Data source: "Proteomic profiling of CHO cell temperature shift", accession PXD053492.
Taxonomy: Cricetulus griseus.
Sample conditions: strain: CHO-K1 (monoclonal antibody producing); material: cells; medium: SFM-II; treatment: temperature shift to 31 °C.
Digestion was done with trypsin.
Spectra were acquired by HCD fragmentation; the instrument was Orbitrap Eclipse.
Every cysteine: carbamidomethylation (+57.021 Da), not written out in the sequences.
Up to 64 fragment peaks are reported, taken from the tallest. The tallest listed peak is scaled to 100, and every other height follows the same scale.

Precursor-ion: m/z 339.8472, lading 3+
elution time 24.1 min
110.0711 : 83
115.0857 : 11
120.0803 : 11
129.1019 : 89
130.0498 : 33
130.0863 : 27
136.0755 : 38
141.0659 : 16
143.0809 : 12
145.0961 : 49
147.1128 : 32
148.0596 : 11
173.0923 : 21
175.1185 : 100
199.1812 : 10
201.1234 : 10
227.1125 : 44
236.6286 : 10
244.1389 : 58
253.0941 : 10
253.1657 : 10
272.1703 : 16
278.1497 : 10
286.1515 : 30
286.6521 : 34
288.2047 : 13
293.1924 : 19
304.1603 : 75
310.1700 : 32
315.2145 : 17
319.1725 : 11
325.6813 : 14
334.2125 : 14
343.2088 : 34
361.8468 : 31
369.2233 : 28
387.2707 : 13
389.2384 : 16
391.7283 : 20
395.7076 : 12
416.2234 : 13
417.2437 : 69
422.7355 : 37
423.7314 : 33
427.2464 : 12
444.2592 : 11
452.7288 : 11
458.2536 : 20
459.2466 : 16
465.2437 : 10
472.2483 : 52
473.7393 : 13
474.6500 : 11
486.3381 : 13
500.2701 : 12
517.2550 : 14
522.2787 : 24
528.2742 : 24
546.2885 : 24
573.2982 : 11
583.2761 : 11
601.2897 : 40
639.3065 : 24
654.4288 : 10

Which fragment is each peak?
175.12: y1
304.16: y2
417.24: y3
244.14: b2
472.25: b4
227.11: b2-NH3
601.29: b5
343.21: b3
286.15: y2-H2O
546.29: y4
528.27: y4-H2O
315.21: a3
583.28: b5-H2O
573.30: a5
236.63: b4++

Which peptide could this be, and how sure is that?
SRVEELER
Certainty: confident, 99%

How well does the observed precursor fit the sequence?
The calculated m/z is 339.8490, so the error is -5.2 ppm.

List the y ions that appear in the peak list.
y1, y2, y3 and y4.

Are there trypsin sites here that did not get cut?
1; cleavage was missed after R2.